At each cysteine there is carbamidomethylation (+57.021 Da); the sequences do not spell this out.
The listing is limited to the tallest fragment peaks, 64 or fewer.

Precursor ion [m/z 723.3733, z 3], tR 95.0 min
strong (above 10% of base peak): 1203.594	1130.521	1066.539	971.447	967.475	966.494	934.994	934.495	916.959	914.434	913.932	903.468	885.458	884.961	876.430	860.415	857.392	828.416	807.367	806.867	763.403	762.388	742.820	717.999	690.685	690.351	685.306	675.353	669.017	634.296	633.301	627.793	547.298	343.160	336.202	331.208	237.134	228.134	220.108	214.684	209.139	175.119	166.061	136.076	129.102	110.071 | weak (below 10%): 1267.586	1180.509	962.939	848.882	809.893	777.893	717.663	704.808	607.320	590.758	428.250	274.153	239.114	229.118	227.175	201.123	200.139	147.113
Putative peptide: VHVLTHTLHYGM[Oxidation]GVFEGVR [high]
Elemental formula: C98H150N28O26S
Calculated monoisotopic mass: 2167.0997 Da
Precursor error: -0.7 ppm
Share of listed intensity explained: 46%
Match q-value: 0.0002
Order not fixed by the main ion series: H6-L8, Y10-M12, G13-V14, F15-E16, G17-V18
Peak identities: 110.071 = imm(H), 136.076 = imm(Y), 175.119 = y1, 209.139 = a2, 237.134 = b2, 331.208 = y3, 336.202 = b3, 607.320 = y5, 634.296 = y11^2, 690.351 = y18^3, 690.685 = y18^3 M+1, 763.403 = y7, 777.893 = y14-CH4SO^2, 809.893 = y14^2, 828.416 = y15-CH4SO^2, 860.415 = y15^2, 884.961 = y16-CH4SO^2, 885.458 = y16-CH4SO^2 M+1, 903.468 = y9-CH4SO, 916.959 = y16^2, 934.495 = y17-CH4SO^2, 934.994 = y17-CH4SO^2 M+1, 966.494 = y17^2, 1130.521 = y10, 1203.594 = y11-CH4SO, 1267.586 = y11

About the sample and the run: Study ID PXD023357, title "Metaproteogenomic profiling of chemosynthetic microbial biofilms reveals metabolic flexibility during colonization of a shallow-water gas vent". Proteins extracted in Laemmli buffer with DTT, sonication, 95 °C, then urea; SDS-PAGE in-gel tryptic digest; label-free nanoLC-MS/MS on C18 with Q Exactive HF, data-dependent top-20 HCD; X!Tandem search against metagenomes. Experimental condition: organism: microbial mat metagenome (Epsilon- and Gammaproteobacteria); material: filamentous microbial biofilm; setting: shallow-water marine gas vent, about 3 m depth; extract: total protein, Laemmli buffer and urea, in-gel trypsin digest; method: label-free nanoLC-MS/MS, C18, Q Exactive HF, data-dependent acquisition. The proteins underwent trypsin digestion.